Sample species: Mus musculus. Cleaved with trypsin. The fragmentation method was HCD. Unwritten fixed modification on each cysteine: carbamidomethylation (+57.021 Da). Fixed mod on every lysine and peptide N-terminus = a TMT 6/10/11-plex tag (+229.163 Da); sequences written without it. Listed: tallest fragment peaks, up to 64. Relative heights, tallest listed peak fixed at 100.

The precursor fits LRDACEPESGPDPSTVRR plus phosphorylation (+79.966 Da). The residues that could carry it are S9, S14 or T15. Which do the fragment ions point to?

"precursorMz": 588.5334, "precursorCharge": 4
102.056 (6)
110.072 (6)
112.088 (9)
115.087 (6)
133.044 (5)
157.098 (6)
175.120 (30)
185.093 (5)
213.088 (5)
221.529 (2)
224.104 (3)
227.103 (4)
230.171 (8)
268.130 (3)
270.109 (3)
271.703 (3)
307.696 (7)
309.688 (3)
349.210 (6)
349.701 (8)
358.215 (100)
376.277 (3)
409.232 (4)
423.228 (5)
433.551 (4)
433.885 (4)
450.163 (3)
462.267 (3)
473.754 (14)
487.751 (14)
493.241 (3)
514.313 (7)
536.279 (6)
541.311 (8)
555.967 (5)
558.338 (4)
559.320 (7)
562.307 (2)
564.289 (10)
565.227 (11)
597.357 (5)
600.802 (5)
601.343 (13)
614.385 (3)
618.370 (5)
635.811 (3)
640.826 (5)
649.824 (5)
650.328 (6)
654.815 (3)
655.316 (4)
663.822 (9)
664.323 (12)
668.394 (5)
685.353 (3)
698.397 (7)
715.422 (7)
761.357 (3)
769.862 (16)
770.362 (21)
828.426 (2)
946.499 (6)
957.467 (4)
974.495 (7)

LRDACEPES[Phospho]GPDPSTVRR, modified at S9. Take y6++ at 358.215, y5 at 618.370 and y6 at 715.422: this evidence fits S9 and not S14. The modification must be on S9, not on T15, to fit y6++ at 358.215, y5 at 618.370 and y6 at 715.422.

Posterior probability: 99%
Marked peaks:
175.120,y1
618.370,y5
309.688,y5++
715.422,y6
358.215,y6++
614.385,b3
307.696,b3++
423.228,b5++
974.495,b6
487.751,b6++
536.279,b7++
600.802,b8++
514.313,y4-NH3
601.343,y5-NH3
698.397,y6-NH3
349.210,y6-H2O++
349.701,y6-NH3++
597.357,b3-NH3
668.394,b4-NH3
828.426,b5-NH3
957.467,b6-NH3
663.822,b10-H3PO4++
769.862,b12-H3PO4++
946.499,a6
157.098,internal PS-CO
185.093,internal PS
213.088,internal PD
227.103,internal EP
270.109,internal GPD
541.311,internal PSTVR
102.056,imm. E
112.088,imm. R-NH3
133.044,imm. C(cam)
230.171,whole tag
664.323,b10-H3PO4++ M+1
770.362,b12-H3PO4++ M+1